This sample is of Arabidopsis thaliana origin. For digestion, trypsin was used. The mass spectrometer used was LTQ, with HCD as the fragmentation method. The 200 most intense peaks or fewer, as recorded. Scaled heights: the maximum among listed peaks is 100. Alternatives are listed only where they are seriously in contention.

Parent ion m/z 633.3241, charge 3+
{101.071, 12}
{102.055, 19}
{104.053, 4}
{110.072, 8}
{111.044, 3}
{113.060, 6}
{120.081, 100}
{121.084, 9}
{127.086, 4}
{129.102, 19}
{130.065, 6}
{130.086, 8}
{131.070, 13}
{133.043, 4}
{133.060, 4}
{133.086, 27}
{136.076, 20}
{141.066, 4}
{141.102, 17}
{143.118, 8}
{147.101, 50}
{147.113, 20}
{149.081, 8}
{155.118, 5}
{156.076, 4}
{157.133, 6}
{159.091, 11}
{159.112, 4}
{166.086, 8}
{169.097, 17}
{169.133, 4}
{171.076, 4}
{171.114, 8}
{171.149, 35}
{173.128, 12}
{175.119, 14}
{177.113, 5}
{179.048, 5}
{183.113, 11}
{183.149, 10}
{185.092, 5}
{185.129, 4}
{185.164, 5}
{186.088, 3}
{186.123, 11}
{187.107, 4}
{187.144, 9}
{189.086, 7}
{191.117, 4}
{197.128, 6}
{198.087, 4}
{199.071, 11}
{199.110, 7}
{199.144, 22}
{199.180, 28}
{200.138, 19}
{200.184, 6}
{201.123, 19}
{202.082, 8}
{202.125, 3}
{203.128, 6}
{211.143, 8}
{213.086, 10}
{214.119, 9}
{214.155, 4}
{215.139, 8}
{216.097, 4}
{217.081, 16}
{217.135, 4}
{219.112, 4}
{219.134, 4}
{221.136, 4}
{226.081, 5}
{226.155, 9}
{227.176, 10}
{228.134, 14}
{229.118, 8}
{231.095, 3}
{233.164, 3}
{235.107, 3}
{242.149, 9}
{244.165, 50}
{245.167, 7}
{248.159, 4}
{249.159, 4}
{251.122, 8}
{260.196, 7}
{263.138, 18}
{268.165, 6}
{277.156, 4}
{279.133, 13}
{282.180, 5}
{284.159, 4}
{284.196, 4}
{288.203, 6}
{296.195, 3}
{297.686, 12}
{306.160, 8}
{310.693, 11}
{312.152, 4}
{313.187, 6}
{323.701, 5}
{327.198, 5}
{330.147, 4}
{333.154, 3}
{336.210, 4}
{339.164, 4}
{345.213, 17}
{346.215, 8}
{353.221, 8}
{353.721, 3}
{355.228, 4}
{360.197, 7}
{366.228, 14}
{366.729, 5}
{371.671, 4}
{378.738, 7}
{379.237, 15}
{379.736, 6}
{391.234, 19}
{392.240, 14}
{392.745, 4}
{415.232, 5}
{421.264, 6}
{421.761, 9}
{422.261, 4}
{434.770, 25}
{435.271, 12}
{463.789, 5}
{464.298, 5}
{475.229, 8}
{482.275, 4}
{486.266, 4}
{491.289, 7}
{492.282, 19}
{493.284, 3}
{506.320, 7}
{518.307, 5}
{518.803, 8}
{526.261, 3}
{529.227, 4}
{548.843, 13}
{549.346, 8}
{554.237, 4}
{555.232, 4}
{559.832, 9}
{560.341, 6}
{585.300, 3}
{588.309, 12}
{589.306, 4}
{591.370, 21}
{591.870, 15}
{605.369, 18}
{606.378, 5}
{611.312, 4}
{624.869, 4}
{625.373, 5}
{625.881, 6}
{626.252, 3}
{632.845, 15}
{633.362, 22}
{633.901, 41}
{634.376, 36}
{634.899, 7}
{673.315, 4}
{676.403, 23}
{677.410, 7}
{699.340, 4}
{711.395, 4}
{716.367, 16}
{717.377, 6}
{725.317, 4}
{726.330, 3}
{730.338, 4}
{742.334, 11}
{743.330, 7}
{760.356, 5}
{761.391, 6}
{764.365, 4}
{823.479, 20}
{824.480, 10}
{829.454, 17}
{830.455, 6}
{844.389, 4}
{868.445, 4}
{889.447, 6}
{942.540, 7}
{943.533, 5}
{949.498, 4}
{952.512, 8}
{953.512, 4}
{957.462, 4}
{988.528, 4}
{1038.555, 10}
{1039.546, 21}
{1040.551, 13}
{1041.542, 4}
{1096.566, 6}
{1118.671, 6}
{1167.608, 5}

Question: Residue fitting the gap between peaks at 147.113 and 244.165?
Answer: The spacing of 97.052 matches proline (P), whose residue mass is 97.053.

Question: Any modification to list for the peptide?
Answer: Modifications to report: none.

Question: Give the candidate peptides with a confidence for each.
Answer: VVNSGSESVSEFALTFPK
Chance of being right: 99%

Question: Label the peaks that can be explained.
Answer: 147.113 = y1+, 244.165 = y2+, 391.234 = y3+, 492.282 = y4+, 605.369 = y5+, 676.403 = y6+, 952.512 = y8+, 1039.546 = y9+, 199.144 = b2+, 313.187 = b3+, 673.315 = b7+, 129.102 = y1-H2O+, 130.086 = y1-NH3+, 226.155 = y2-H2O+, 526.261 = b6-H2O+, 742.334 = b8-H2O+, 171.149 = a2+, 102.055 = imm(E), 120.081 = imm(F), 121.084 = imm(F) isotope, 245.167 = y2+ isotope, 493.284 = y4+ isotope, 606.378 = y5+ isotope, 677.410 = y6+ isotope, 953.512 = y8+ isotope, 1040.551 = y9+ isotope